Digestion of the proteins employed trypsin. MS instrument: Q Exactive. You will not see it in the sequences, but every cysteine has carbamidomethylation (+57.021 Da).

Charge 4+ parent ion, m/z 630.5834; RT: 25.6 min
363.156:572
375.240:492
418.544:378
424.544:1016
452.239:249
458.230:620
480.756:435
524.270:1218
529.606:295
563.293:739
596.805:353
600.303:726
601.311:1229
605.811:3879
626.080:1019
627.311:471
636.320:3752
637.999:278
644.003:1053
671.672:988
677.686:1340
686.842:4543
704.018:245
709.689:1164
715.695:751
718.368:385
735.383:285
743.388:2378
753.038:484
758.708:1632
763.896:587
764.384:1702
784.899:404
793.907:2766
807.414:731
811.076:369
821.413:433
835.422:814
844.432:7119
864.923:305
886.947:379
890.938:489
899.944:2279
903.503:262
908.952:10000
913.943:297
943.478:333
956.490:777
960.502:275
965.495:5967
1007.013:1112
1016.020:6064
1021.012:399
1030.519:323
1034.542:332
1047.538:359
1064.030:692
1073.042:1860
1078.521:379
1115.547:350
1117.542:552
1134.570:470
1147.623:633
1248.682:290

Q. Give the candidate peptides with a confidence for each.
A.
  VKFNTLETTLTHSSGPASYGRPR (99%)

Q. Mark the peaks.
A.
* 375.24 = b3
* 424.54 = y12^3+
* 452.24 = y8^2+
* 458.23 = y13^3+
* 480.76 = y9^2+
* 524.27 = y10^2+
* 529.61 = y15^3+
* 563.29 = y16^3+
* 605.81 = y22^4+
* 626.08 = parent-18^4+
* 627.31 = y12-18^2+
* 636.32 = y12^2+
* 644.00 = y18^3+
* 677.69 = y19^3+
* 686.84 = y13^2+
* 715.70 = y20^3+
* 718.37 = y6-17
* 735.38 = y6
* 743.39 = y14^2+
* 784.90 = y15-18^2+
* 793.91 = y15^2+
* 807.41 = y22^3+
* 835.42 = y16-18^2+
* 844.43 = y16^2+
* 899.94 = y17-18^2+
* 908.95 = y17^2+
* 943.48 = y9-17
* 956.49 = y18-18^2+
* 960.50 = y9
* 965.50 = y18^2+
* 1007.01 = y19-18^2+
* 1016.02 = y19^2+
* 1030.52 = y10-17
* 1034.54 = b9
* 1047.54 = y10
* 1064.03 = y20-18^2+
* 1073.04 = y20^2+
* 1117.54 = y11-17
* 1134.57 = y11
* 1147.62 = b10
* 1248.68 = b11